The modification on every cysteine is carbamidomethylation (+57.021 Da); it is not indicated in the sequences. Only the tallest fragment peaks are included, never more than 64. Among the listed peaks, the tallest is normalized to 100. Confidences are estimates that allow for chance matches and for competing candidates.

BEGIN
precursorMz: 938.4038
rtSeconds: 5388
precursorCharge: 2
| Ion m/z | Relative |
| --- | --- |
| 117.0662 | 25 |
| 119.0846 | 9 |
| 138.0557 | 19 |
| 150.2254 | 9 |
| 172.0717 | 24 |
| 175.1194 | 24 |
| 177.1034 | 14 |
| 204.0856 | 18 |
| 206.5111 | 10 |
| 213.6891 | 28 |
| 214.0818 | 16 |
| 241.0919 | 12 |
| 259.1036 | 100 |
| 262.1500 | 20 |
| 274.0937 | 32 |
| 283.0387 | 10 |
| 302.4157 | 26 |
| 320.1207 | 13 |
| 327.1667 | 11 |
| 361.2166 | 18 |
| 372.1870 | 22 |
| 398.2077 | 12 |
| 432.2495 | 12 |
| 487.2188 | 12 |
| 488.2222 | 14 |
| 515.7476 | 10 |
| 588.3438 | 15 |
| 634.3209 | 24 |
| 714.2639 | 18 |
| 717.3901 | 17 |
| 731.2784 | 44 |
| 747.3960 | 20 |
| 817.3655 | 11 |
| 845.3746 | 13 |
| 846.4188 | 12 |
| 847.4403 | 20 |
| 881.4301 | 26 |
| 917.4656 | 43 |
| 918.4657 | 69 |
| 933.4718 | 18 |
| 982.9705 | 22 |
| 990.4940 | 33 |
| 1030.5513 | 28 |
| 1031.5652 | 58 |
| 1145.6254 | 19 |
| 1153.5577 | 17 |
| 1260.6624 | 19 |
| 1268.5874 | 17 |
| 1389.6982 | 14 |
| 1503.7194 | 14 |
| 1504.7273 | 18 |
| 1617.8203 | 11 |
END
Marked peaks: y1 +R 175.1194, y3 +SV 361.2166, y4 +A 432.2495, y6 +SD 634.3209, y7 +L 747.3960, y8 +W 933.4718, y9 +G 990.4940, y10 +Y 1153.5577, y11 +D 1268.5874, b3 +GFD 320.1207, a2 177.1034
Candidates, best first:
#1 GFDQCDYGWLSDASVR	0.99
Theoretical neutral mass: 1874.7894 Da
Precursor mass error: +2.0 ppm
Backbone bonds with an ion: 10 of 15
Protein's organism: Homo sapiens
Neutral mass: 1874.793 Da
Peptide ends: one end was not made by the enzyme

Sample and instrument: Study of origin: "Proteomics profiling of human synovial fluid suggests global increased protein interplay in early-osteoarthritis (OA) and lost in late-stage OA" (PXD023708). The sample originates from Homo sapiens. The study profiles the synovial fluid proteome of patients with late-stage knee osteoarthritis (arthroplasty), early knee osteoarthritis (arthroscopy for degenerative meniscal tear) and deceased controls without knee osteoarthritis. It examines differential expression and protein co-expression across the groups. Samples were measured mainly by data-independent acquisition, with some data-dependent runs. The sample: material: synovial fluid; clinical group: knee osteoarthritis. The protein sample was treated with trypsin for digestion. Fragmentation was carried out by HCD, with Q Exactive HF-X as the instrument.